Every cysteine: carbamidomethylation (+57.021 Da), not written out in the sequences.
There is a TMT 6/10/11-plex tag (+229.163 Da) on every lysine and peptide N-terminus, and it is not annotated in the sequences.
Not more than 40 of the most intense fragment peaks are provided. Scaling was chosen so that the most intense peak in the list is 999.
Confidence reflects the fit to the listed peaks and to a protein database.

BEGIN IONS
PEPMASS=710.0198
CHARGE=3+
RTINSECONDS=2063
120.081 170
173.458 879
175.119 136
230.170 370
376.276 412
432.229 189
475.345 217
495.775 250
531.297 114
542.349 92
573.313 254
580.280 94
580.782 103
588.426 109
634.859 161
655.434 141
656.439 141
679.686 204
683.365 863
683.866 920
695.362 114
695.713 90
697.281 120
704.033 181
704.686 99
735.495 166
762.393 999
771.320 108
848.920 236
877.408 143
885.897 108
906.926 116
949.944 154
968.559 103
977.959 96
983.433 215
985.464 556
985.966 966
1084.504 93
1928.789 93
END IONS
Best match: SDVYCEVCEFLVK and a sodium ion in place of a proton (+21.982 Da), position not fixed by the fragments
How sure: 0.90
Observed mass: 2127.038 Da
Peak labels: 120.081 immonium F; 230.170 intact tag; 376.276 y1+; 432.229 b2+; 475.345 y2+; 531.297 b3+; 573.313 y7++; 588.426 y3+; 735.495 y4+; 848.920 y11++; 983.433 b6+

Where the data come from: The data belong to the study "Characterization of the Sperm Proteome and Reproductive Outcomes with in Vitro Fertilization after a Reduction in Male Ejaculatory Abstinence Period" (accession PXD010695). Sample: Homo sapiens. Sample conditions: material: sperm from semen; clinical group: normal. enzyme=trypsin. Which instrument and fragmentation? Orbitrap Fusion and HCD.